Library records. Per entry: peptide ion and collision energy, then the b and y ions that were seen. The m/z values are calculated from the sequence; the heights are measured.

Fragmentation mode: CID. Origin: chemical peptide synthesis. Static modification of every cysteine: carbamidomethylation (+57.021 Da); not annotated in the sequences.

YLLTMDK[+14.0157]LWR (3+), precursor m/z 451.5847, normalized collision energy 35
277.155   11 (b2), 431.734   2 (y6(2+)), 482.258   11 (y7(2+))
538.800   100 (y8(2+)), 595.342   10 (y9(2+))

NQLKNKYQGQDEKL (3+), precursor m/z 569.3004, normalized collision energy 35
243.109   17 (b2), 260.197   5 (y2), 356.193   12 (b3)
389.239   39 (y3), 409.206   2 (y7(2+)), 445.248   6 (b7(2+))
484.288   6 (b4), 490.738   10 (y8(2+)), 504.266   5 (y4)
509.277   6 (b8(2+)), 537.788   8 (b9(2+)), 554.785   4 (y9(2+))
598.331   4 (b5), 601.817   6 (b10(2+)), 611.807   11 (y10(2+))
632.325   2 (y5), 659.331   100 (b11(2+)), 675.854   30 (y11(2+))
689.346   19 (y6), 723.852   62 (b12(2+)), 726.426   8 (b6)
732.396   47 (y12(2+)), 787.900   49 (b13(2+)), 817.405   5 (y7)
889.489   3 (b7), 980.468   4 (y8), 1017.548   1 (b8)
1074.569   1 (b9)

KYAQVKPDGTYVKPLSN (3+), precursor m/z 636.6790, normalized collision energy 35
220.093   3 (y2), 292.166   4 (b2), 363.203   6 (b3)
408.242   2 (b7(2+)), 410.732   1 (y7(2+)), 430.230   17 (y4)
465.756   22 (b8(2+)), 489.766   2 (y9(2+)), 491.261   2 (b4)
494.267   1 (b9(2+)), 544.790   6 (b10(2+)), 547.280   1 (y10(2+))
558.325   19 (y5), 590.330   17 (b5), 595.806   22 (y11(2+))
657.393   15 (y6), 659.854   5 (y12(2+)), 675.856   10 (b12(2+))
709.388   6 (y13(2+)), 718.425   14 (b6), 739.904   9 (b13(2+))
773.417   6 (y14(2+)), 788.430   2 (b14(2+)), 808.936   46 (y15(2+))
815.477   2 (b7), 820.456   13 (y7), 844.972   14 (b15(2+))
888.488   15 (b16(2+)), 890.467   100 (y16(2+)), 921.504   3 (y8)
930.504   2 (b8), 978.525   14 (y9), 987.526   1 (b9)
1088.573   2 (b10), 1093.552   2 (y10), 1190.605   10 (y11)
1350.705   4 (b12)

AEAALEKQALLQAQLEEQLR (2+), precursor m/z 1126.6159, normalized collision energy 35
343.161   1 (b4), 416.262   8 (y3), 456.245   5 (b5)
513.285   2 (b10(2+)), 545.304   21 (y4), 569.827   3 (b11(2+))
585.288   12 (b6), 674.347   23 (y5), 713.383   6 (b7)
770.428   4 (y13(2+)), 787.431   30 (y6), 834.476   21 (y14(2+))
841.441   27 (b8), 898.997   17 (y15(2+)), 912.479   23 (b9)
915.489   34 (y7), 955.539   13 (y16(2+)), 983.018   2 (b18(2+))
986.527   80 (y8), 991.057   6 (y17(2+)), 1025.563   30 (b10)
1026.576   54 (y18(2+)), 1091.097   5 (y19(2+)), 1114.585   71 (y9)
1138.647   14 (b11), 1227.669   100 (y10), 1266.705   21 (b12)
1337.742   13 (b13), 1340.753   60 (y11), 1411.790   78 (y12)
1465.801   11 (b14), 1539.849   68 (y13), 1578.885   10 (b15)
1667.944   25 (y14), 1707.928   12 (b16), 1796.986   10 (y15)
1836.970   6 (b17), 1910.071   1 (y16), 1965.029   2 (b18)

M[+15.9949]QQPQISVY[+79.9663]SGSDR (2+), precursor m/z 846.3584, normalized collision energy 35
276.101   8 (b2), 377.178   3 (y3), 404.160   28 (b3)
432.168   2 (y7(2+)), 434.199   4 (y4), 475.684   2 (y8(2+))
501.213   2 (b4), 521.231   11 (y5), 532.226   2 (y9(2+))
596.256   2 (y10(2+)), 629.271   8 (b5), 644.782   7 (y11(2+))
708.811   8 (y12(2+)), 742.355   36 (b6), 764.261   36 (y6)
772.841   13 (y13(2+)), 829.387   100 (b7), 863.329   10 (y7)
928.456   9 (b8), 950.362   71 (y8), 1063.446   14 (y9)
1171.485   6 (b9), 1191.504   4 (y10), 1258.517   1 (b10)
1288.557   81 (y11), 1315.539   1 (b11), 1402.571   2 (b12)
1517.598   2 (b13)

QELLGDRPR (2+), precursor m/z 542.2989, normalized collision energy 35
175.119   5 (y1), 258.108   7 (b2), 272.172   25 (y2)
300.664   2 (y5(2+)), 357.206   5 (y6(2+)), 371.193   14 (b3)
413.748   64 (y7(2+)), 428.273   100 (y3), 455.243   5 (b8(2+))
478.270   4 (y8(2+)), 484.277   6 (b4), 600.321   12 (y5)
656.325   29 (b6), 713.405   9 (y6), 812.426   10 (b7)
826.489   7 (y7), 909.479   5 (b8), 955.532   1 (y8)

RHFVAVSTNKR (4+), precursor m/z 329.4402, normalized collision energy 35
147.587   6 (b2(2+)), 175.119   6 (y1), 209.132   1 (y3(2+))
221.121   15 (b3(2+)), 235.473   2 (y6(3+)), 259.656   2 (y4(2+))
270.656   11 (b4(2+)), 292.175   2 (y8(3+)), 294.167   29 (b2)
303.214   16 (y2), 306.174   12 (b5(2+)), 341.198   12 (y9(3+))
352.706   11 (y6(2+)), 355.708   4 (b6(2+)), 380.881   2 (b10(3+))
386.884   6 (y10(3+)), 388.225   100 (y7(2+)), 399.224   4 (b7(2+))
417.257   5 (y3), 437.759   32 (y8(2+)), 441.236   18 (b3)
511.293   5 (y9(2+)), 518.305   2 (y4), 540.304   2 (b4)
605.337   11 (y5), 611.341   4 (b5)